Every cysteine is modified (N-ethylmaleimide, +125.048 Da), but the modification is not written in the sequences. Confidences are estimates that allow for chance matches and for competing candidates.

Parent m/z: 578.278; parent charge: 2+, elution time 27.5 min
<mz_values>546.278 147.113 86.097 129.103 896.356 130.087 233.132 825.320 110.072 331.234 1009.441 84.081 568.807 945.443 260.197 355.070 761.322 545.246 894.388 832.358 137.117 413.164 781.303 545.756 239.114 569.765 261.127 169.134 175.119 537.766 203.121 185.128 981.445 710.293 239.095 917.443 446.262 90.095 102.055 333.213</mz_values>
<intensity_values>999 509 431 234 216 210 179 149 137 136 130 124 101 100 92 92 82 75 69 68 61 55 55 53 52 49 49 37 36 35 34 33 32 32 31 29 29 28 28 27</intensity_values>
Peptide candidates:
* RM(+15.99)NYEDAIK - secure, 99%
PTMs: oxidation on M2
Molecular formula: C48H78N14O17S
Calculated mass: 1154.5390 Da
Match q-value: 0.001
Source protein: Asparagine--tRNA ligase, cytoplasmic (AsnRS, Q9V434)
Protein positions: 400-408
Organism: Drosophila melanogaster
Order not fixed by the main ion series: R1-E5
Interpreted peaks:
precursor-CH4SO²⁺: 546.278
y1: 147.113
Imm-L/I: 86.097
y1-H2O: 129.103
b7: 896.356
y1-NH3: 130.087
b6: 825.320
y3: 331.234
b8: 1009.441
Imm-K-NH3: 84.081
b8-CH4SO: 945.443
y2: 260.197
b6-CH4SO: 761.322
b7-CH4SO: 832.358
b6²⁺: 413.164
precursor-NH3²⁺: 569.765
internal AI: 185.128
a8: 981.445
b5: 710.293
y4: 446.262
Imm-E: 102.055

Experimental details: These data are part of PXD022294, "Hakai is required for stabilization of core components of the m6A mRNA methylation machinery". Sample: Drosophila melanogaster. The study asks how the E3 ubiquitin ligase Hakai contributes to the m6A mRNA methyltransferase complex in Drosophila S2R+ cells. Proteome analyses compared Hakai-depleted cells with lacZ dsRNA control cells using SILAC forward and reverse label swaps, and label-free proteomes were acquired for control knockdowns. The sample: strain: S2R+; material: cells; silac mix: Hakai knockdown (heavy) vs lacZ control knockdown (light), forward. Proteolytic enzyme: trypsin. Precursors were fragmented using HCD; instrument: Q Exactive Plus.